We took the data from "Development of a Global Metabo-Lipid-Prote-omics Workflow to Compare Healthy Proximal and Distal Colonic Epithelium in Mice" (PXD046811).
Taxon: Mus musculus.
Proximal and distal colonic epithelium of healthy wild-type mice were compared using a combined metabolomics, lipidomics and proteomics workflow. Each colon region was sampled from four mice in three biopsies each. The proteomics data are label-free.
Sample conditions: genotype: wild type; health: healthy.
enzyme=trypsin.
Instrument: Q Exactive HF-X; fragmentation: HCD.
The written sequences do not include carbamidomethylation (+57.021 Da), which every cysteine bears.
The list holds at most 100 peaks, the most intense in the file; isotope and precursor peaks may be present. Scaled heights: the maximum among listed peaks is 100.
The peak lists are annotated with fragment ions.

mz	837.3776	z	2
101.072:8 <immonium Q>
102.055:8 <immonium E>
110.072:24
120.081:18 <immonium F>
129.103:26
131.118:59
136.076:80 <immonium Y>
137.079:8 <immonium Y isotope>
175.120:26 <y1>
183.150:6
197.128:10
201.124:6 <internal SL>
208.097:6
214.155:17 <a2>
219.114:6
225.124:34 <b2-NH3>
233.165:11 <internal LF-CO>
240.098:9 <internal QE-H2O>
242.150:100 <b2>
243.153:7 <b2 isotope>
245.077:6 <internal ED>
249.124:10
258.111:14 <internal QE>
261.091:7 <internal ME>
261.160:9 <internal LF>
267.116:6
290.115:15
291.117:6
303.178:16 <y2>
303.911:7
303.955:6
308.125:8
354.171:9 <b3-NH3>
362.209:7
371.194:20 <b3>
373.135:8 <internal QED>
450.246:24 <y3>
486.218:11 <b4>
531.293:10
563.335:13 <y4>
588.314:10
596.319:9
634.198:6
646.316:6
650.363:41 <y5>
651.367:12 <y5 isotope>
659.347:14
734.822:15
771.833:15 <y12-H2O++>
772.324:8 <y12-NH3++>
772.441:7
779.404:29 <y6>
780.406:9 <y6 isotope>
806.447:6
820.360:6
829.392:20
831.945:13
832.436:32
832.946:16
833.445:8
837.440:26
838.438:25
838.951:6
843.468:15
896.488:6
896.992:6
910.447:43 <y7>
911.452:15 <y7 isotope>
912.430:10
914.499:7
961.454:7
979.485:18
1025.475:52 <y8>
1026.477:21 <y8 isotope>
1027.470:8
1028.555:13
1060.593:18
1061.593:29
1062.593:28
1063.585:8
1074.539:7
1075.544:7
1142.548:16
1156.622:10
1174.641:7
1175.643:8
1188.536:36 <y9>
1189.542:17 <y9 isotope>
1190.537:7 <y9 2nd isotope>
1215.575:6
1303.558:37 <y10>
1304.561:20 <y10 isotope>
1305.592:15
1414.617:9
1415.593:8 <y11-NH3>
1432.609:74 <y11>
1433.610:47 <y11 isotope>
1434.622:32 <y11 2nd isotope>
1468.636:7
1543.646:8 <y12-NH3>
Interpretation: LQEDYDMESLFQR
Certainty: 99%
Competing matches: -
PTMs: none; Calculated monoisotopic mass: 1672.7403 Da; Intensity explained: 59%; Backbone bonds with an ion: 11 of 12; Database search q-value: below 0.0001; Protein match: Leukocyte elastase inhibitor (Serpinb9, O08797); Protein's organism: Mus musculus; Stretches of unproven order: L1-Q2